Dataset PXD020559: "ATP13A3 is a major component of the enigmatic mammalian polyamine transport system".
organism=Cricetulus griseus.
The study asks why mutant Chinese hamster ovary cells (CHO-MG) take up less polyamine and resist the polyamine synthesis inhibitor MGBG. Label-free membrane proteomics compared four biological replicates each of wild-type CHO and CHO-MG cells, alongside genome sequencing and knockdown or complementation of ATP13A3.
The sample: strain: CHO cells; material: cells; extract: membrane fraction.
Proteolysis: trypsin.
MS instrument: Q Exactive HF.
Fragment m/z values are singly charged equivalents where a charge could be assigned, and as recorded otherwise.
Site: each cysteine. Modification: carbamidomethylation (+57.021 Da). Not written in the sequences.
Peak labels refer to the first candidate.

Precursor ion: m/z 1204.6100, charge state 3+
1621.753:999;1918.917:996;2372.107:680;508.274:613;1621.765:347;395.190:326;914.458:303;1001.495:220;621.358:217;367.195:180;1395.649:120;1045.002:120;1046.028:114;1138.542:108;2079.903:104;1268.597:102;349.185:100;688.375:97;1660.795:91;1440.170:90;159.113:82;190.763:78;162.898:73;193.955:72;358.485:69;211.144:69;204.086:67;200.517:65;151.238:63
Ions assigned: 688.375: y6; 914.458: y8 +PE; 1001.495: y9 +S; 1138.542: y10 +H; 1395.649: y12 +QE; 1621.753: y14 +PE; 1918.917: y17 +PTV; 1045.002: y19 2+ +GL; 395.190: b4; 508.274: b5 +I; 621.358: b6 +L; 367.195: a4; 211.144: internal LP
Best match: (pyro)-QPSVILLDDLDFIAGLPTVPEQEHSPEAVQSQR (90%)
Modifications: cyclisation to pyroglutamate on the N-terminus
Formula: C160H251N41O54
Theoretical neutral mass: 3610.8155 Da
Precursor error: -2.0 ppm
Share of listed intensity explained: 67%
Backbone bonds with an ion: 11 of 32
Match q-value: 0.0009